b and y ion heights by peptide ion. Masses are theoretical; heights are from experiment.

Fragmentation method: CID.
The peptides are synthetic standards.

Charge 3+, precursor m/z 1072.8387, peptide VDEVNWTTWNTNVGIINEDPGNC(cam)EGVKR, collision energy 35
344.145	3	b3
443.214	3	b4
459.304	1	y4
460.224	2	y8^2
508.751	25	y9^2
557.257	5	b5
566.264	2	y10^2
630.786	2	y11^2
687.807	13	y12^2
743.336	7	b6
744.349	16	y13^2
748.377	2	y6
800.891	3	y14^2
829.402	21	y15^2
844.384	4	b7
862.420	1	y7
878.936	5	y16^2
919.441	6	y8
935.957	9	y17^2
945.431	3	b8
986.481	15	y18^2
1016.494	25	y9
1043.503	42	y19^2
1131.510	6	b9
1136.542	40	y20^2
1187.066	51	y21^2
1237.590	100	y22^2
1245.553	2	b10
1260.564	1	y11
1330.630	33	y23^2
1437.185	7	y25^2
1460.644	3	b12
1559.713	3	b13
1842.902	1	b16

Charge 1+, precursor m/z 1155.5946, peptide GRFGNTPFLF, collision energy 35
361.198	4	b3
418.220	5	b4
426.239	4	y3
523.292	38	y4
532.263	22	b5
624.339	9	y5
633.310	44	b6
730.363	4	b7
795.404	3	y7
877.432	35	b8
942.472	9	y8
990.516	100	b9
1098.573	3	y9

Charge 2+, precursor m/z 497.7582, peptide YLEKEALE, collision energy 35
148.060	6	y1
261.145	6	y2
277.155	28	b2
406.197	5	b3
416.227	2	y7^2
424.232	8	b7^2
461.224	4	y4
534.292	1	b4
589.319	13	y5
663.335	3	b5
718.362	100	y6
734.372	15	b6
831.446	6	y7
847.456	55	b7

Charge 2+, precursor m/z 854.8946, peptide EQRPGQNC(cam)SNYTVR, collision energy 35
375.235	1	y3
414.210	5	b3
538.298	3	y4
648.294	7	y11^2
652.341	1	y5
696.342	1	b6
718.305	4	b12^2
726.344	5	y12^2
739.373	3	y6
790.373	100	y13^2
810.385	2	b7
899.404	3	y7
1013.447	3	y8
1171.491	2	b10
1295.580	18	y11
1334.554	2	b11
1435.602	1	b12
1534.670	6	b13

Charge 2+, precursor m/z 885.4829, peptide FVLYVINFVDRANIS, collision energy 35
560.315	2	y5
622.360	2	b5
675.342	2	y6
683.880	8	b11^2
705.872	2	y12^2
719.398	8	b12^2
735.444	3	b6
762.414	3	y13^2
774.410	2	y7
776.420	44	b13^2
832.962	100	b14^2
849.487	3	b7
921.479	1	y8
1035.522	2	y9
1095.624	3	b9
1148.606	1	y10
1210.651	2	b10
1366.752	4	b11
1437.789	5	b12
1551.832	3	b13

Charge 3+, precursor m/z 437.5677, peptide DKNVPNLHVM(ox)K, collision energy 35
147.113	6	y1
244.129	21	b2
265.641	19	y4^2
294.148	9	y2
322.183	13	y5^2
334.672	4	b6^2
358.172	11	b3
379.205	6	y6^2
391.214	4	b7^2
393.217	87	y3
427.731	100	y7^2
457.241	19	b4
459.743	17	b8^2
477.266	45	y8^2
509.277	6	b9^2
530.276	40	y4
534.287	64	y9^2
554.293	2	b5
582.795	19	b10^2
598.334	4	y10^2
643.360	9	y5
668.336	13	b6
757.403	4	y6
781.420	4	b7
854.455	45	y7

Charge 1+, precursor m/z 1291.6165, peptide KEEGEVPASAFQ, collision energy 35
387.187	1	b3
452.214	2	y4
573.251	6	b5
620.304	85	y6
672.320	54	b6
719.372	16	y7
769.373	3	b7
840.410	20	b8
905.436	7	y9
927.442	19	b9
998.479	51	b10
1034.479	4	y10
1145.547	100	b11
1163.521	9	y11

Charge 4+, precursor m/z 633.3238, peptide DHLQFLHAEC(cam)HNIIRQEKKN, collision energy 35
253.093	18	b2
261.156	3	y2
366.177	8	b3
389.251	5	y3
446.227	5	b7^2
463.544	1	b11^3
480.589	1	y11^3
481.746	3	b8^2
494.236	3	b4
501.558	3	b12^3
518.293	3	y4
523.604	1	y12^3
539.253	2	b13^3
546.267	3	b9^2
547.283	8	y13^3
571.836	10	y9^2
576.947	4	b14^3
592.969	6	y14^3
640.365	2	y10^2
641.304	6	b5
646.352	1	y5
671.667	1	b16^3
679.686	12	y16^3
694.812	2	b11^2
714.681	14	b17^3
720.380	10	y11^2
722.373	8	y17^3
751.833	21	b12^2
754.388	31	b6
757.380	31	b18^3
760.067	100	y18^3
784.902	7	y12^2
800.078	3	b19^3
802.453	2	y6
805.754	1	y19^3
808.375	2	b13^2
820.420	25	y13^2
888.950	16	y14^2
891.447	3	b7
915.537	2	y7
945.492	7	y15^2
1019.026	6	y16^2
1071.519	1	b17^2

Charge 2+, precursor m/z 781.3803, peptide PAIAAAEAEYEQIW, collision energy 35
282.181	4	b3
318.181	15	y2
353.218	11	b4
424.255	15	b5
446.240	7	y3
495.293	30	b6
575.282	15	y4
624.335	52	b7
695.372	37	b8
738.346	56	y5
824.415	63	b9
867.388	22	y6
938.425	33	y7
987.478	33	b10
1067.468	22	y8
1116.521	22	b11
1138.505	11	y9
1209.542	11	y10
1244.579	89	b12
1280.579	11	y11
1357.663	100	b13

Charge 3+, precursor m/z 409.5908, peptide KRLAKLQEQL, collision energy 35
132.102	6	y1
355.755	2	b6^2
389.203	27	y3
398.287	100	b3
419.785	5	b7^2
484.306	10	b8^2
548.335	67	b9^2

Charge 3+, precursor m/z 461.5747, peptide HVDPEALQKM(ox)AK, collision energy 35
147.113	1	y1
218.150	1	y2
237.135	19	b2
247.144	9	y4^2
289.632	3	b5^2
311.173	3	y5^2
325.151	5	b6^2
352.162	46	b3
365.185	5	y3
367.715	8	y6^2
381.693	3	b7^2
403.234	73	y7^2
445.722	5	b8^2
449.214	7	b4
467.755	1	y8^2
493.280	15	y4
516.281	100	y9^2
573.795	59	y10^2
578.257	47	b5
583.287	1	b10^2
618.806	5	b11^2
621.339	24	y5
623.329	38	y11^2
649.294	38	b6
734.423	8	y6
762.378	8	b7
805.460	5	y7
890.437	3	b8
1018.532	1	b9

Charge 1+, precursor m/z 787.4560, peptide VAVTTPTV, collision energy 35
270.181	3	b3
316.187	77	y3
371.229	3	b4
417.234	21	y4
472.277	100	b5
518.282	25	y5
569.329	7	b6
617.350	11	y6
670.377	16	b7
688.388	1	y7

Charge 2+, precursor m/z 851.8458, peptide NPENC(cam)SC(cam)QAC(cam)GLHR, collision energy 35
312.178	24	y2
341.146	9	b3
421.208	3	y7^2
425.262	5	y3
455.188	5	b4
482.283	36	y4
501.224	2	y8^2
615.219	7	b5
624.755	9	y10^2
642.314	45	y5
681.777	45	y11^2
702.251	3	b6
713.351	43	y6
746.298	45	y12^2
794.824	100	y13^2
841.410	26	y7
990.340	7	b8
1001.440	26	y8
1061.378	9	b9
1088.472	40	y9
1221.408	9	b10
1248.503	31	y10
1362.546	64	y11
1391.514	12	b12
1491.589	3	y12
1528.573	22	b13

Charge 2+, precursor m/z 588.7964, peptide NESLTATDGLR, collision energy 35
175.119	2	y1
244.093	34	b2
288.203	3	y2
331.125	10	b3
345.224	11	y3
444.209	11	b4
460.251	18	y4
467.254	11	y9^2
531.775	5	y10^2
545.257	23	b5
561.299	39	y5
616.294	10	b6
632.336	42	y6
717.341	6	b7
733.384	100	y7
832.368	6	b8
846.468	31	y8
933.500	85	y9
1002.474	6	b10